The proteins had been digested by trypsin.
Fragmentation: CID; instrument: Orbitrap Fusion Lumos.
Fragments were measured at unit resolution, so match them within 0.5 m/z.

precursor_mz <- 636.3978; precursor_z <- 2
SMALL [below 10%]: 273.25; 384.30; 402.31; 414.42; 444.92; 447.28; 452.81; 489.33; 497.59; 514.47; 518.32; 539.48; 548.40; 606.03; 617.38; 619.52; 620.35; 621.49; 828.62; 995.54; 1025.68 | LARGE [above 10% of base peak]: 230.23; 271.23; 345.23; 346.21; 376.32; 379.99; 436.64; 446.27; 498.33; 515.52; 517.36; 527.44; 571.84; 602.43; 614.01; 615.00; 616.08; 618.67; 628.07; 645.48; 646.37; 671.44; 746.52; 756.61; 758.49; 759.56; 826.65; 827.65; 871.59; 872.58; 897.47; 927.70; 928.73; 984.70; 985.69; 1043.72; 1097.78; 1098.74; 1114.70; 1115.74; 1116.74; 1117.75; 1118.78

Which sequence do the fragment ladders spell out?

Charge 2+ and m/z 636.3978 put the neutral mass of the precursor at 1270.781 Da.

Start at 19.018 (water plus a proton) and follow the y series from the C-terminus:
y? 514.47: +495.45 = an unread stretch
y? 826.65: +312.18 = a mass that would fit R + R
y? 927.70: +101.05 = T
From the final y ion to the whole peptide (MH+): 344.09 = D with the terminal +229.16

b series read N-terminus first; origin at a proton (1.007):
b1 345.23: +344.22 = D with the terminal +229.16
b2 446.27: +101.04 = T
b3 517.36: +71.09 = A
b4 645.48: +128.12 = Q
b5 758.49: +113.01 = L/I
b6 871.59: +113.10 = L/I
b7 984.70: +113.11 = L/I
b8 1097.78: +113.08 = L/I
Subtract the last b ion from the whole peptide (MH+, less water): 156.00 = R

(+229.16)-DTAQILLLR is the matched peptide, and its calculated mass is 1270.781 Da. The mass differences alone cannot distinguish L from I.

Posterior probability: 99%
Peak identities:
- y2-NH3, 271.23
- b1, 345.23
- y3-NH3, 384.30
- b2, 446.27
- a3, 489.33
- y4, 514.47
- b3, 517.36
- a4, 617.38
- b4, 645.48
- b5, 758.49
- y7, 826.65
- b6, 871.59
- y8, 927.70
- b7, 984.70
- b8, 1097.78